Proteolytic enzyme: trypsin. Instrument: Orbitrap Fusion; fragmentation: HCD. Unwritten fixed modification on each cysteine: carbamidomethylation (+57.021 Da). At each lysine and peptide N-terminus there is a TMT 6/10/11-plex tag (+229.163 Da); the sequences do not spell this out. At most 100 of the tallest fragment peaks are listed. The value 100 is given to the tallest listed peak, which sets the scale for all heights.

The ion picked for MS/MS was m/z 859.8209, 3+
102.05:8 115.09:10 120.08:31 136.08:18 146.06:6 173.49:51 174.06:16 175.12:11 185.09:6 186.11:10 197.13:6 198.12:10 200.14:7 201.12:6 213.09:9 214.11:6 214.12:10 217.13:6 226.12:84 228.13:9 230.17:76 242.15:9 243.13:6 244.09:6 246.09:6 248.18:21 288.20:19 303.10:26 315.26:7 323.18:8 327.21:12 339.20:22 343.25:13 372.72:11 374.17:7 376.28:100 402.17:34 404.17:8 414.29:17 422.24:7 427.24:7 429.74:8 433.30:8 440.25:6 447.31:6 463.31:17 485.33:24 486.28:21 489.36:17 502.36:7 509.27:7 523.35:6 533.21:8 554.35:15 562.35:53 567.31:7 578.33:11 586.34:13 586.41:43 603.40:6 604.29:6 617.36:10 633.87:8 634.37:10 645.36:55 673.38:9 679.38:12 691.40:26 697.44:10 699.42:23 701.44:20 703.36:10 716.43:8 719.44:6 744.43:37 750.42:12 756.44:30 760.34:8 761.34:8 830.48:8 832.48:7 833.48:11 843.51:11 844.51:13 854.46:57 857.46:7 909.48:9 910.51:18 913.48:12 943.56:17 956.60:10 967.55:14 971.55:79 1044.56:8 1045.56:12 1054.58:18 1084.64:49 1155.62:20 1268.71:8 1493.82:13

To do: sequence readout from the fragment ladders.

Precursor at m/z 859.8209 and 3+, hence neutral mass 2576.441 Da.

y fragments, read from the C-terminus, starting with one water and one proton (19.018):
y1 376.28: +357.26 = K(+229.16)
y2 562.35: +186.07 = W
y3 691.40: +129.05 = E
y4 854.46: +163.06 = Y
y5 967.55: +113.09 = L/I
y6 1054.58: +87.03 = S
y7 1155.62: +101.04 = T
y8 1268.71: +113.09 = L/I
y10 1493.82: +225.11 = a gap that may be P + Q (this step gives no order)
Step from the final y ion to the whole peptide (MH+): 1083.63 = residues not identified by this step

With a proton (1.007) as the starting point, the b ladder from the N-terminus reads:
b1 343.25: +342.24 = L/I with the terminal +229.16
b2 414.29: +71.04 = A
b3 485.33: +71.04 = A
b4 645.36: +160.03 = C(+57.02)
b5 744.43: +99.07 = V
b7 971.55: +227.12 = a gap that may be A + R, or L/I + N, or Q + V (this step gives no order)
b8 1084.64: +113.09 = L/I

Putting the steps together: LAACV{227.12}L{225.11}LTSLYEWK. This is not a full sequence. Each L may be isoleucine.

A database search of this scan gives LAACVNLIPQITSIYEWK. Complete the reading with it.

227.12 = NL (calculated 227.127)
225.11 = PQ (calculated 225.111)
Whole peptide: calculated 2576.444 Da, measured 2576.441.

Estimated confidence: 0.99
Labelled peaks:
102.05 → Imm-E
136.08 → Imm-Y
230.17 → tag ion
315.26 → a1
339.20 → int IPQ
343.25 → b1
376.28 → y1
414.29 → b2
440.25 → int PQIT
485.33 → b3
562.35 → y2
617.36 → a4
645.36 → b4
691.40 → y3
716.43 → a5
744.43 → b5
854.46 → y4
943.56 → a7
967.55 → y5
971.55 → b7
1054.58 → y6
1084.64 → b8
1155.62 → y7
1268.71 → y8
1493.82 → y10